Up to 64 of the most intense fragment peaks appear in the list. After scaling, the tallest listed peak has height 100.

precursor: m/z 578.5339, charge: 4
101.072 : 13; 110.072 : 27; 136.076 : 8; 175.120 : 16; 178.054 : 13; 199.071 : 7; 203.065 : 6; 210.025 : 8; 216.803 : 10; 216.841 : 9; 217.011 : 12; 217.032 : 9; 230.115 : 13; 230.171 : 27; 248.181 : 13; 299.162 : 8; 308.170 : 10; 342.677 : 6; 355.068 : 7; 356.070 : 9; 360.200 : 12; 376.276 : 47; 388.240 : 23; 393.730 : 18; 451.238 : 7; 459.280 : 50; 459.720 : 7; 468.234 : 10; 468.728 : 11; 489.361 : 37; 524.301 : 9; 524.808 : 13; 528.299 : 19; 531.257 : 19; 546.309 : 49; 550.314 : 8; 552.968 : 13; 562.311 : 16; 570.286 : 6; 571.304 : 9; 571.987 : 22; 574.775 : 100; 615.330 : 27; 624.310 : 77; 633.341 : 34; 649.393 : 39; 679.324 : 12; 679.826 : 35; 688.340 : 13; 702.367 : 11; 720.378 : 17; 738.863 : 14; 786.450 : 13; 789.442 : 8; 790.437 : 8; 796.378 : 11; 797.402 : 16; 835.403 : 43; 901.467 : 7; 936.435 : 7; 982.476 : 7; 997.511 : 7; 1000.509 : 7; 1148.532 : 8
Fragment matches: 376.276 is y1, 489.361 is y2, 649.393 is y3, 786.450 is y4, 393.730 is y4^2+, 451.238 is y5^2+, 531.257 is y6^2+, 1148.532 is y7, 574.775 is y7^2+, 624.310 is y8^2+, 688.340 is y9^2+, 738.863 is y10^2+, 796.378 is y11^2+, 388.240 is b2, 459.280 is b3, 546.309 is b4, 633.341 is b5, 720.378 is b6, 835.403 is b7, 679.826 is y9-NH3^2+, 528.299 is b4-H2O, 615.330 is b5-H2O, 702.367 is b6-H2O, 203.065 is int(SD), 230.115 is int(TQ), 101.072 is imm. Q, 110.072 is imm. H, 230.171 is intact tag
Putative peptide: (tmt)-SAASSSDTQVSC(cam)DHC(cam)LK(tmt)
Posterior probability: 99%
Not ruled out: none found
Modifications: a TMT 6/10/11-plex tag on the N-terminus, carbamidomethylation on C12, carbamidomethylation on C15 and a TMT 6/10/11-plex tag on K17
Precursor neutral mass: 2310.106 Da
Order taken from the database: S1-A2

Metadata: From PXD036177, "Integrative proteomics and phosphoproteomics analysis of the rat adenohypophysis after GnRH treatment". Species sampled: Rattus norvegicus. The sample: material: adenohypophysis; multiplexed conditions: negative control and GnRH (gonadorelin) treated. Digestion was done with trypsin. MS instrument: Q Exactive HF | fragmentation: HCD.